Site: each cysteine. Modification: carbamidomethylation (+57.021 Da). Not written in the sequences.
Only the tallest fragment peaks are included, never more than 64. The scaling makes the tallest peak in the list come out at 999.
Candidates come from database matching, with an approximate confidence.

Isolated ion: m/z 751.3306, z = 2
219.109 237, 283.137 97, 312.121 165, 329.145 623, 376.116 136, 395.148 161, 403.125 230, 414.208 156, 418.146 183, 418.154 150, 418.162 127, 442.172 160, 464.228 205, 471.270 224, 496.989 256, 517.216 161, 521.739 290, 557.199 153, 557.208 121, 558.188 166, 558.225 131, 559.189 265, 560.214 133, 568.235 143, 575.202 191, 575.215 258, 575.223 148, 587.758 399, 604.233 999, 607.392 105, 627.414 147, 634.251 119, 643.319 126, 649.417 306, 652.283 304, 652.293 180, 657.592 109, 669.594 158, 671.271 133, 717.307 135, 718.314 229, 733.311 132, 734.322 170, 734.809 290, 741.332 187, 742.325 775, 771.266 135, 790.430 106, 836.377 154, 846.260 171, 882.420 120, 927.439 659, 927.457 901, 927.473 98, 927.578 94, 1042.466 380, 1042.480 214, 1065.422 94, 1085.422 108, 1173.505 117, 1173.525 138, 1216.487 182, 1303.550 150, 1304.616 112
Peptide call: QAEMDPILWY(ph)R - 0.99
Modified residues: phosphorylation on Y10
Calculated mass: 1500.6473 Da
Precursor mass error: -0.4 ppm
Matched intensity: 39%
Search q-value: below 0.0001
Protein: Zinc finger protein 609 (ZNF609, O15014)
Residues: 1123-1133
Organism: Homo sapiens
Neutral mass: 1500.647 Da
Order not shown by the fragments: Q1-E3, P6-I7, Y10-R11
Ion assignments: 604.233 is y(3); 927.457 is y(6); 742.325 is precursor-H2O++; 329.145 is b(3); 521.739 is y(7)++; 575.215 is b(5); 1042.480 is y(7); 464.228 is y(6)++; 418.146 is y(2); 558.188 is b(5)-NH3; 312.121 is b(3)-NH3; 442.172 is b(4)-H2O; 557.199 is b(5)-H2O; 1173.525 is y(8); 376.116 is int EMD; 717.307 is y(4)

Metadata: This one is from Homo sapiens. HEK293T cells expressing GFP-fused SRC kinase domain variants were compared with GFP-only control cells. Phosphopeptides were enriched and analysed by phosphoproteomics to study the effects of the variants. Experimental condition: strain: HEK293T; material: cell lysate; extract: TiO2 phosphopeptide enrichment. The digest was prepared with trypsin.